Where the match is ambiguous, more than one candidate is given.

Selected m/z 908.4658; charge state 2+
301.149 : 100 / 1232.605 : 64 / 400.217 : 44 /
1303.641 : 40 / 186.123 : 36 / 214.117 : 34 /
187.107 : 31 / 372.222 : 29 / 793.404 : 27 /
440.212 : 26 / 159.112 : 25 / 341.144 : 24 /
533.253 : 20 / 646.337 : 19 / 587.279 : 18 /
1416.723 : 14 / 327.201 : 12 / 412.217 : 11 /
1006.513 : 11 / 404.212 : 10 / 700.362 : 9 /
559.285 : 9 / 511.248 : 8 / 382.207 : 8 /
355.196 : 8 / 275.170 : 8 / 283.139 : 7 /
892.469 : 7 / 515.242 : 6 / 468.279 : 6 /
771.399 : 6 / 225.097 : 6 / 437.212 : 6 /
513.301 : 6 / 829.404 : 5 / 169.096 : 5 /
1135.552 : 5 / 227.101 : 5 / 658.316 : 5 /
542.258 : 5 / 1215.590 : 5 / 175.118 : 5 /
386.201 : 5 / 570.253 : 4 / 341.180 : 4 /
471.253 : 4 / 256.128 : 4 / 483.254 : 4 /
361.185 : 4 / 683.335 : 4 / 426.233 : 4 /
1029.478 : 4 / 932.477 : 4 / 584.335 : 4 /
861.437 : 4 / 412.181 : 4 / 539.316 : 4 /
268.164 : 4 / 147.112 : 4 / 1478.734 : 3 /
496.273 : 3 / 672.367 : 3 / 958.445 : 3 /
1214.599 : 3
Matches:
#1 SVNVIAPENVFIEEGAK - 90%
Mods: none
Formula: C81H130N20O27
Calculated monoisotopic mass: 1814.9414 Da
Error: -13.4 ppm
Species: Flavobacterium johnsoniae
Observed mass: 1814.917 Da
Labelled peaks: y1 (147.112), a2 (159.112), b2-H2O (169.096), internal VN-CO (186.123), b2 (187.107), internal VN (214.117), internal PE (227.101), y3 (275.170), b3-H2O (283.139), b3 (301.149), internal NVI (327.201), internal PEN (341.144), internal NVF (361.185), a4 (372.222), b4-H2O (382.207), y4-H2O (386.201), b4 (400.217), y4 (404.212), internal APEN (412.181), internal PENV (440.212), b5-NH3 (496.273), b5 (513.301), y5-H2O (515.242), y5 (533.253), b6 (584.335), internal PENVF (587.279), y6 (646.337), y13-NH3^2 (700.362), y7 (793.404), y8 (892.469), y9 (1006.513), y10 (1135.552), y11-H2O (1214.599), y11-NH3 (1215.590), y11 (1232.605), y12 (1303.641), y13 (1416.723)

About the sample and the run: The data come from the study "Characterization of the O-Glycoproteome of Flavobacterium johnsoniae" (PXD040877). Material from Flavobacterium johnsoniae UW101 was analysed. Experimental condition: strain: UW101; material: soluble fraction; extract: SDS-PAGE gel bands, trypsin digest. The proteins had been digested by trypsin. Which instrument? Orbitrap Fusion Lumos.